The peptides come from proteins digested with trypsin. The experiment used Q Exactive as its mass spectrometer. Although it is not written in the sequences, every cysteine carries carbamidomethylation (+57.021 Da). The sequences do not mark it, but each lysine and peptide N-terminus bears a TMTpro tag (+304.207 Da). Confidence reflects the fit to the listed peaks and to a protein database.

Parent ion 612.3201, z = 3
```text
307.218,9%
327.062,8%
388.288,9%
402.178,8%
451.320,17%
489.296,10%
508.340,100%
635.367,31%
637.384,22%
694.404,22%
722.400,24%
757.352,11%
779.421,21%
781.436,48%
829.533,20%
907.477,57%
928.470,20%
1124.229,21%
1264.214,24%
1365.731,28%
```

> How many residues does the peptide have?
Number of residues: 12.

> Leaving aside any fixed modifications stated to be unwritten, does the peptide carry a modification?
Yes, list oxidation on M7.

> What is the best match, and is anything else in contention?
TTQSGQM(ox)SGEGK [firm]

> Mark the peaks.
y2: 508.340
b6: 907.477
y5: 781.436
b3: 635.367
b4: 722.400
y4: 694.404
y3: 637.384
b5: 779.421
y6: 928.470
y1: 451.320
b2-H2O: 489.296

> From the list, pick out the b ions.
b3, b4, b5 and b6.

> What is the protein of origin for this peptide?
Cleavage and polyadenylation specificity factor subunit 6 (CPSF6, Q16630), residues 174 to 185.

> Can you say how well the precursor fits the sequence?
The deviation from the calculated m/z of 612.3202 is -0.2 ppm.

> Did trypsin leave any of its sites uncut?
Missed cleavages: none.